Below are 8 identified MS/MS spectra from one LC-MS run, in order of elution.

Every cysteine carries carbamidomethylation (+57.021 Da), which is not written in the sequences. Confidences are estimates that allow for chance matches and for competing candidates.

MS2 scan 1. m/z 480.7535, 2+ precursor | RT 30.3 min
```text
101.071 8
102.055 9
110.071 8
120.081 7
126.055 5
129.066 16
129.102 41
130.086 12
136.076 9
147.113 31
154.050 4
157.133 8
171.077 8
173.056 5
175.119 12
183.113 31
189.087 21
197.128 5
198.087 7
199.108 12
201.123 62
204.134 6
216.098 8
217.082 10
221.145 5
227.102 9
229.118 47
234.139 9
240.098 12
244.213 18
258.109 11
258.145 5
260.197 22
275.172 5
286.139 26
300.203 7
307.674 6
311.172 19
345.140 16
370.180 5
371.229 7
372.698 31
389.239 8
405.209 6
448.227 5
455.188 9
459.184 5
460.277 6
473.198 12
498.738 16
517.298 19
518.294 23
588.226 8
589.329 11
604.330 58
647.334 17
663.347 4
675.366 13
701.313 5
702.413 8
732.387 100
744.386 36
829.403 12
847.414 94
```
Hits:
- LDGASGAEIK	0.99
Calculated monoisotopic mass: 959.4924 Da
Residues whose order the peaks leave open: none
Marked peaks:
y1	147.113
y2	260.197
y3	389.239
y4	460.277
y5	517.298
y6	604.330
y7	675.366
y8	732.387
y9	847.414
b2	229.118
b3	286.139
b8	701.313
y1-H2O	129.102
y1-NH3	130.086
y3-H2O	371.229
y9-H2O	829.403
a2	201.123
a3	258.145
int. GA-CO	101.071
int. GA	129.066
int. DG	173.056
int. GAS-H2O	198.087
int. GAS	216.098
int. GAE-H2O	240.098
int. GAE	258.109
int. SGAE	345.140
imm E	102.055
Further peaks fit a co-eluting peptide: SEPELTER (2+), giving y1 175.119, b2 217.082, y3 405.209, y4 518.294, y5 647.334, y6 744.386

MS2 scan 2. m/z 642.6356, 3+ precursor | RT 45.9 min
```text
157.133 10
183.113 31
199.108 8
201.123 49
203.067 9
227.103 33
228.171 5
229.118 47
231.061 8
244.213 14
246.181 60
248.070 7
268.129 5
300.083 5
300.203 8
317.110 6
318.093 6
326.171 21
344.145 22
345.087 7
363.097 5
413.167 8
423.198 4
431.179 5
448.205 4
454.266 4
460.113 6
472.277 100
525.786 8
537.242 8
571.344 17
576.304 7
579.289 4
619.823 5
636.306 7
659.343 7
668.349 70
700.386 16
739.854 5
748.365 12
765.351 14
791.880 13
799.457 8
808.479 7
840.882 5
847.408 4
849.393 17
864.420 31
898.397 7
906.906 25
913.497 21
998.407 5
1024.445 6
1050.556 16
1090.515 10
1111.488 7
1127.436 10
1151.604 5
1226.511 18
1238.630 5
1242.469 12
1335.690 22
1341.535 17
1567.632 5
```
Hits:
- LDDSCPSTHNVEVPEVK	0.99
Calculated monoisotopic mass: 1924.8837 Da
Residues whose order the peaks leave open: P14-E15, V16-K17
Marked peaks:
y2	246.181
y4	472.277
y5	571.344
y6	700.386
y7	799.457
y8	913.497
y9	1050.556
y9++	525.786
y10	1151.604
y10++	576.304
y11	1238.630
y11++	619.823
y12	1335.690
y12++	668.349
y13++	748.365
y14++	791.880
y15++	849.393
y16++	906.906
b2	229.118
b3	344.145
b4	431.179
b10	1127.436
b11	1226.511
y2-H2O	228.171
y4-H2O	454.266
y12-H2O++	659.343
y13-NH3++	739.854
y15-NH3++	840.882
y16-NH3++	898.397
b4-H2O	413.167
a2	201.123
int. PE-CO	199.108
int. DS	203.067
int. PE	227.103
int. DD	231.061
int. SC	248.070
int. DDS-H2O	300.083
int. DDS	318.093
int. EVP	326.171
int. DSC-H2O	345.087
int. DSC	363.097
int. PSTH	423.198
int. PSTHN	537.242
int. PSTHNV	636.306

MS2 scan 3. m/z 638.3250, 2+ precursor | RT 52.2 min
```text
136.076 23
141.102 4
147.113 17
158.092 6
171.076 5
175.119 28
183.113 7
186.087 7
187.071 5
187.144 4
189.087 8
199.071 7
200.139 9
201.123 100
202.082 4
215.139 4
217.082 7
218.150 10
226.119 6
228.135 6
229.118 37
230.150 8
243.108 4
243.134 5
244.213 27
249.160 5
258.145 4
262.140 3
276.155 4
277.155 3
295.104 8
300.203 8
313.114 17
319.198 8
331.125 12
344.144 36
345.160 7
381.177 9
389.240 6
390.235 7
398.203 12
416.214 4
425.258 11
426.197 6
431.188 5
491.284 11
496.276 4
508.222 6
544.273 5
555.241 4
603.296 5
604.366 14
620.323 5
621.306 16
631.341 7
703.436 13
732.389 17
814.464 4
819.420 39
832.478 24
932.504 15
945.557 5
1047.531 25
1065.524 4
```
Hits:
- DLDLSTNQIEK	0.99
Calculated monoisotopic mass: 1274.6354 Da
Residues whose order the peaks leave open: D1-L2, N7-Q8
Marked peaks:
y1	147.113
y2	276.155
y3	389.240
y5	631.341
y6	732.389
y7	819.420
y8	932.504
y9	1047.531
b2	229.118
b3	344.144
y2-H2O	258.145
a2	201.123
int. ST-H2O	171.076
int. ST	189.087
int. IE-CO	215.139
int. NQ	243.108
int. IE	243.134
int. LSTN	416.214
int. STNQ	431.188

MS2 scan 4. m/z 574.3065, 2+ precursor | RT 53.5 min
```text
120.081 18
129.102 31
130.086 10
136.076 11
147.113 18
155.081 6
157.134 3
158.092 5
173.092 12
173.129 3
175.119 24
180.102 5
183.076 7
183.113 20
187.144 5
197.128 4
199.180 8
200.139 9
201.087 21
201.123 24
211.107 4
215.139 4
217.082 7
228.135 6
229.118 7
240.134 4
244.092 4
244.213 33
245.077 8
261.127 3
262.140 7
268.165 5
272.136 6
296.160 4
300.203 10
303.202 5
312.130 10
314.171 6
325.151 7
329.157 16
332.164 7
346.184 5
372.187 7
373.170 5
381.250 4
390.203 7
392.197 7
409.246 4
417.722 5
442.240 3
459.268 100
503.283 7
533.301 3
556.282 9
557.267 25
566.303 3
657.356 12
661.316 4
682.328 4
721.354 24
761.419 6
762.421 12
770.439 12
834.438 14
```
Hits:
- EAIIM[Oxidation]AIQDK	0.99
Calculated monoisotopic mass: 1146.5955 Da
Residues whose order the peaks leave open: E1-A2, M5-A6
Marked peaks:
y1	147.113
y2	262.140
y3	390.203
y4	503.283
y6	721.354
y7	834.438
y7++	417.722
b2	201.087
b3	314.171
y1-H2O	129.102
y1-NH3	130.086
y3-H2O	372.187
y3-NH3	373.170
y6-CH4SO	657.356
y7-CH4SO	770.439
b2-H2O	183.076
b3-H2O	296.160
b4-H2O	409.246
b5-H2O	556.282
a2	173.092
int. IM[Oxidation]A	332.164

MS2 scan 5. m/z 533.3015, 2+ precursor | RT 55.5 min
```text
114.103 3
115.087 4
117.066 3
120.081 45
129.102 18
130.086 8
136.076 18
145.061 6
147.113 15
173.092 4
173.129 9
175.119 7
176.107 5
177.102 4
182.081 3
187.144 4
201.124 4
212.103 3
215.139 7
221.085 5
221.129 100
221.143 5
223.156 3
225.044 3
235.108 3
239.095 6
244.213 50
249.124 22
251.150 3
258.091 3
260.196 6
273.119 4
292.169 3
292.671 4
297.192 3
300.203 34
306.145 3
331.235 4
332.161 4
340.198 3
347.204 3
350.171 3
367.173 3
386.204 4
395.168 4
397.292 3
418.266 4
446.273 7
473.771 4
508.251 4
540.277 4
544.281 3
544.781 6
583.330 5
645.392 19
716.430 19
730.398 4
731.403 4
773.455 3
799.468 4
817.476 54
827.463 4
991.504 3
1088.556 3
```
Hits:
- TFTALNSALK	0.99
Calculated monoisotopic mass: 1064.5866 Da
Residues whose order the peaks leave open: T1-F2, L5-N6
Marked peaks:
y1	147.113
y2	260.196
y3	331.235
y4	418.266
y6	645.392
y7	716.430
y8	817.476
b2	249.124
b3	350.171
y1-H2O	129.102
y1-NH3	130.086
y8-H2O	799.468
y9-H2O++	473.771
b3-H2O	332.161
a2	221.129
int. TA	173.092
int. NSA	273.119
int. ALNS	386.204
imm F	120.081

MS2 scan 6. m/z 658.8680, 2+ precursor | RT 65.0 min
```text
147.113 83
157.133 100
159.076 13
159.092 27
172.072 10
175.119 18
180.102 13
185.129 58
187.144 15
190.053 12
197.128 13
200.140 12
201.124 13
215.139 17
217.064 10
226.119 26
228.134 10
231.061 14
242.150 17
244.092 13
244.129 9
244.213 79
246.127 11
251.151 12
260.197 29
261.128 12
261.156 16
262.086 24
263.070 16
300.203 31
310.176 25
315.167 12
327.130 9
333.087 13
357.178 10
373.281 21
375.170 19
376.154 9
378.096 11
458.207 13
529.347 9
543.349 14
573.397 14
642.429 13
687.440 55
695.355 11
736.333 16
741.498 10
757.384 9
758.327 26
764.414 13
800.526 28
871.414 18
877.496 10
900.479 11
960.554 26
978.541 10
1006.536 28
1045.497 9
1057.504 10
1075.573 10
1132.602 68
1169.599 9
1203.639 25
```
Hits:
- LAGDCINSIILK	0.99
Calculated monoisotopic mass: 1315.7170 Da
Residues whose order the peaks leave open: S8-I9
Marked peaks:
y1	147.113
y2	260.197
y3	373.281
y5	573.397
y6	687.440
y7	800.526
y8	960.554
y9	1075.573
y10	1132.602
y11	1203.639
b2	185.129
b3	242.150
b4	357.178
a2	157.133
int. IN-CO	200.140
int. SI	201.124
int. IN	228.134
int. AGD	244.092
int. INS	315.167
int. GDC	333.087

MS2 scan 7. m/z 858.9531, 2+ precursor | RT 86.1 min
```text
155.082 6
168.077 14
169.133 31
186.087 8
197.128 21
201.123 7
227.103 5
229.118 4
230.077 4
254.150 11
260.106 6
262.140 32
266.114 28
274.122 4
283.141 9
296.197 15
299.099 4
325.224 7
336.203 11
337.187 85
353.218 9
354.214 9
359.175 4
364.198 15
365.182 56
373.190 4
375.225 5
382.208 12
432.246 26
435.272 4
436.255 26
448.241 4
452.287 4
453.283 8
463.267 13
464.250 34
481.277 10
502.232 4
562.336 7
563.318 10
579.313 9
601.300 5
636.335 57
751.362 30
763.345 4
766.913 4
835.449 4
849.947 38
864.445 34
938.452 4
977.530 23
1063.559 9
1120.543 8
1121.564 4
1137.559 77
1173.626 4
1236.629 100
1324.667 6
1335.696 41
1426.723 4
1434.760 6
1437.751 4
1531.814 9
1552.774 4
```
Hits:
- QGPVVVCILDGFGIDK	0.99
Calculated monoisotopic mass: 1715.8916 Da
Residues whose order the peaks leave open: Q1-G2, D15-K16
Marked peaks:
y2	262.140
y3	375.225
y4	432.246
y5	579.313
y6	636.335
y7	751.362
y8	864.445
y9	977.530
y10	1137.559
y11	1236.629
y12	1335.696
y13	1434.760
y14	1531.814
b2	186.087
b3	283.141
b4	382.208
b5	481.277
y10-NH3	1120.543
b2-H2O	168.077
b3-NH3	266.114
b4-H2O	364.198
b4-NH3	365.182
b5-H2O	463.267
b5-NH3	464.250
b6-H2O	562.336
b6-NH3	563.318
b8-H2O	835.449
b10-H2O	1063.559
b11-NH3	1121.564
b13-H2O	1324.667
b14-H2O	1437.751
b15-H2O	1552.774
a4	354.214
a5	453.283
precursor-H2O++	849.947
int. GP	155.082
int. PV-CO	169.133
int. PV	197.128
int. LD-CO	201.123
int. LD	229.118
int. GPV	254.150
int. VC	260.106
int. CI	274.122
int. PVV	296.197
int. GPVV	353.218
int. VVC	359.175
int. VCI	373.190
int. CILD	502.232

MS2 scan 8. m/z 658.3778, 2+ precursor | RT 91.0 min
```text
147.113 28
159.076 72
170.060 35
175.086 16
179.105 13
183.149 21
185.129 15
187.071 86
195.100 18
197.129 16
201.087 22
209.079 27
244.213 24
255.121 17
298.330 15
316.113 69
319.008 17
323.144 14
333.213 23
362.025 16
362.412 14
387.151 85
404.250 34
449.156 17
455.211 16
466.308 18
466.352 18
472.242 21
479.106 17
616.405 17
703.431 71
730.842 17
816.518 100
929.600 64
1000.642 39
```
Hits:
- GEEIIKEIKEK	0.90
Calculated monoisotopic mass: 1314.7395 Da
Residues whose order the peaks leave open: G1-E2, I4-I8, K9-E10
Marked peaks:
y1	147.113
y3	404.250
y8	1000.642
b2	187.071
b3	316.113
a2	159.076

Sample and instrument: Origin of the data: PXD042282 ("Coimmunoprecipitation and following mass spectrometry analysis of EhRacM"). Species of origin: Entamoeba histolytica HM-1:IMSS. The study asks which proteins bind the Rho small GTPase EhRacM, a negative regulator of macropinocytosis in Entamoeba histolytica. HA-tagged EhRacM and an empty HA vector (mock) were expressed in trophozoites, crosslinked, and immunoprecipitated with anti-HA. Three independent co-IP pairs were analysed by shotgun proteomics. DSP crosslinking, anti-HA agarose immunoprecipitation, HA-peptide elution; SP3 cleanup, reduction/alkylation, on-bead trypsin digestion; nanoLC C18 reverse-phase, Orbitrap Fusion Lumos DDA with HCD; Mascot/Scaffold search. Recorded for this sample: strain: HM-1:IMSS; material: trophozoites; genotype: HA-EhRacM overexpression; treatment: DSP crosslinking; medium: BIS medium; extract: anti-HA co-immunoprecipitation eluate. Proteins were subjected to digestion with trypsin. Instrument used: Orbitrap Fusion Lumos.